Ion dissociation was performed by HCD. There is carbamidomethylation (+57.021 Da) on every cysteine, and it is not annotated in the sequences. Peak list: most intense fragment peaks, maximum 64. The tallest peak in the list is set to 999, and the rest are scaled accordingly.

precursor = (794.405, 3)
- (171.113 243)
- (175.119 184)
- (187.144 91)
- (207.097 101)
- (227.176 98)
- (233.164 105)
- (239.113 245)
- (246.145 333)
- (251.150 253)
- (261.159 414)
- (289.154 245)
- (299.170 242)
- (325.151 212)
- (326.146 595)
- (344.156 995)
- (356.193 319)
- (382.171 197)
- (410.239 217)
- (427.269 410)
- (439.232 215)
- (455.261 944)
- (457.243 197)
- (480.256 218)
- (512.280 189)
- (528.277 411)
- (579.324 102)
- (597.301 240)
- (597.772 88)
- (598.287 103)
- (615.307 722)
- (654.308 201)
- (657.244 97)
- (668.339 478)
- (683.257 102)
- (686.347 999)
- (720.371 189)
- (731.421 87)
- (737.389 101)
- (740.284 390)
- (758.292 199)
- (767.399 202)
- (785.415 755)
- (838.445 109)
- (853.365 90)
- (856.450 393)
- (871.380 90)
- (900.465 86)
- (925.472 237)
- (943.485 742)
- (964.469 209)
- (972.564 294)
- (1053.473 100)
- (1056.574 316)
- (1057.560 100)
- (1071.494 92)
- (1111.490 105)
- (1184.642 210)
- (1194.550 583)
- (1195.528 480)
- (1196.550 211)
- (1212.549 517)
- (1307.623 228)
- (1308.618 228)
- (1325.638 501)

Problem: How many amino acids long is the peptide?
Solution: Length: 25 residues.

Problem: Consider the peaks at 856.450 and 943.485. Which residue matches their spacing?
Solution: Peak-to-peak difference 87.035; matches serine (S), residue mass 87.032.

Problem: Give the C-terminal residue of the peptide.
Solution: S, serine.

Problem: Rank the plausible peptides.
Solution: GLQGVGPGSNDETLLSAVASALHTS
Estimated confidence: 99%

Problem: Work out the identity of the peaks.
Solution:
| m/z | ion |
|---|---|
| 171.113 | b2 |
| 207.097 | y2 |
| 227.176 | int(LL) |
| 239.113 | int(HT) |
| 251.150 | int(LH) |
| 299.170 | b3 |
| 326.146 | y3-18 |
| 344.156 | y3 |
| 356.193 | b4 |
| 427.269 | a5 |
| 439.232 | y4-18 |
| 455.261 | b5 |
| 457.243 | y4 |
| 512.280 | b6 |
| 528.277 | y5 |
| 597.301 | y6-18 |
| 615.307 | y6 |
| 668.339 | y7-18 |
| 686.347 | y7 |
| 767.399 | y8-18 |
| 785.415 | y8 |
| 838.445 | y9-18 |
| 856.450 | y9 |
| 925.472 | y10-18 |
| 943.485 | y10 |
| 1056.574 | y11 |
| 1195.528 | b13-17 |
| 1212.549 | b13 |
| 1307.623 | b14-18 |
| 1308.618 | b14-17 |
| 1325.638 | b14 |

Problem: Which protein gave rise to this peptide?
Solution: Methyl-CpG-binding domain protein 2 (MBD2, Q9UBB5), residues 308 to 332.

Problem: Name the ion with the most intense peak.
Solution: The m/z 686.347 peak is y7, meaning the last 7 residues (ASALHTS), charge 1+.

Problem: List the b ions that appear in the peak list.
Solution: b2, b3, b4, b5, b6, b13 and b14.